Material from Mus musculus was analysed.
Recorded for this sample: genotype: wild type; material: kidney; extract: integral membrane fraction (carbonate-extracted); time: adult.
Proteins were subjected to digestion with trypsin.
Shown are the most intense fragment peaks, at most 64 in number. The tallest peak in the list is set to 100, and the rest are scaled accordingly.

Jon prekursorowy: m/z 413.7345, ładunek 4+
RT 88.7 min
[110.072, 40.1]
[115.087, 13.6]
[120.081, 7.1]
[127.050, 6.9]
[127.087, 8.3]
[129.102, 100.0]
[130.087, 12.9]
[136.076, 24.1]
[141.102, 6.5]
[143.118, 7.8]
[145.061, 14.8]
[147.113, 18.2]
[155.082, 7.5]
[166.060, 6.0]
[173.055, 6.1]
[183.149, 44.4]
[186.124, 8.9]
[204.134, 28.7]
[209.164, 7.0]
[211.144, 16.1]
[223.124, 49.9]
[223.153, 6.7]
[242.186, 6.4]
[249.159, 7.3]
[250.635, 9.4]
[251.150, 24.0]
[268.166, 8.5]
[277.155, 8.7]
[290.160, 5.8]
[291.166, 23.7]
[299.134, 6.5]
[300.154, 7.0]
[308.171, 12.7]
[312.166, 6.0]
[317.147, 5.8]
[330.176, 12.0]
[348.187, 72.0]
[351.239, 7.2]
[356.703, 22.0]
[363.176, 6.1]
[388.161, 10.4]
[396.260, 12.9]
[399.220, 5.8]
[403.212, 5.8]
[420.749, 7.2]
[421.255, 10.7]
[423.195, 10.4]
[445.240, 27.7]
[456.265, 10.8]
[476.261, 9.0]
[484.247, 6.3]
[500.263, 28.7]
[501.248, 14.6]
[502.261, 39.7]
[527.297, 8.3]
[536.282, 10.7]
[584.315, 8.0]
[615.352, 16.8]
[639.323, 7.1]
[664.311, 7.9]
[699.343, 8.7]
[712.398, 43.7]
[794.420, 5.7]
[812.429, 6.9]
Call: N[Deamidated]GIHLYLKPLGPGSGK (high)
Mass error: -0.3 ppm | Intensity explained: 79% | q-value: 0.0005 | Protein's organism: Mus musculus | Residues the ladder does not order: N1-G2, P9-L10
Peak assignments:
147.113 y1
204.134 y2
291.166 y3
348.187 y4
445.240 y5
223.124 y5^2
502.261 y6
712.398 y8
356.703 y8^2
420.749 y9^2
456.265 y13^3
173.055 b2
423.195 b4
536.282 b5
699.343 b6
812.429 b7
129.102 y1-H2O
130.087 y1-NH3
186.124 y2-H2O
330.176 y4-H2O
484.247 y6-H2O
794.420 b7-H2O
145.061 a2
127.087 int. GP-CO
155.082 int. GP
183.149 int. PL-CO
211.144 int. PL
223.153 int. IH-CO
242.186 int. LK
249.159 int. LY-CO
251.150 int. IH
268.166 int. PLG
277.155 int. LY
299.134 int. GPGS
308.171 int. GIH
396.260 int. KPLG
421.255 int. GIHL
527.297 int. IHLY
110.072 imm(H)
136.076 imm(Y)